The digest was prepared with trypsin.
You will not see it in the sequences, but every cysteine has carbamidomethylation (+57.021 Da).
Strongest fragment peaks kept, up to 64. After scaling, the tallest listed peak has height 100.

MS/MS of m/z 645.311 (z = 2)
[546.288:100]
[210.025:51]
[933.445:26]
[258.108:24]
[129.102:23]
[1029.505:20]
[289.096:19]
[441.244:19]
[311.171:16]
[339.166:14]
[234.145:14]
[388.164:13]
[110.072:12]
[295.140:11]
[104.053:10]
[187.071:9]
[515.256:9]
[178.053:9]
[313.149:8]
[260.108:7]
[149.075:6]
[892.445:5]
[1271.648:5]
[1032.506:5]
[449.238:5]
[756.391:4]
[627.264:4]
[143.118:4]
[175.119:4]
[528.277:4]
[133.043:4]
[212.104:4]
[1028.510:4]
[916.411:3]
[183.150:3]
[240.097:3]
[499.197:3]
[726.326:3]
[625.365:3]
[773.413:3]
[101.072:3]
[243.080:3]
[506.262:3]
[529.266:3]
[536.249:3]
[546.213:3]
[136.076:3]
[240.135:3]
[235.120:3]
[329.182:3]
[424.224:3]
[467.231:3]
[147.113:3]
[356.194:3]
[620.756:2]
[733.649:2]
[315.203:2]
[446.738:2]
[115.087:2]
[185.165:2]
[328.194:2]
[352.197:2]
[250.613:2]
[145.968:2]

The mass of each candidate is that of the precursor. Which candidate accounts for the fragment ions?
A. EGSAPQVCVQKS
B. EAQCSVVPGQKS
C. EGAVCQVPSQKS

Select C (EGAVCQVPSQKS). Looking at matched b and y ions, we get 2 for A, 1 for B and 9 for C.

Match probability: 99%
Peak identities:
mz,ion
546.288,y5
933.445,y8
258.108,b3
289.096,int(CQ)
441.244,int(PSQK)
339.166,b4-H2O
234.145,y2
388.164,int(VCQ)
295.140,int(PSQ-H2O)
187.071,b2
313.149,int(PSQ)
260.108,int(VC)
1032.506,y9
449.238,y4
756.391,y7-NH3
528.277,y5-H2O
133.043,Imm-C(cam)
916.411,y8-NH3
240.097,b3-H2O
499.197,b5-H2O
726.326,b7-H2O
773.413,y7
101.072,Imm-Q
529.266,y5-NH3
467.231,y8^2+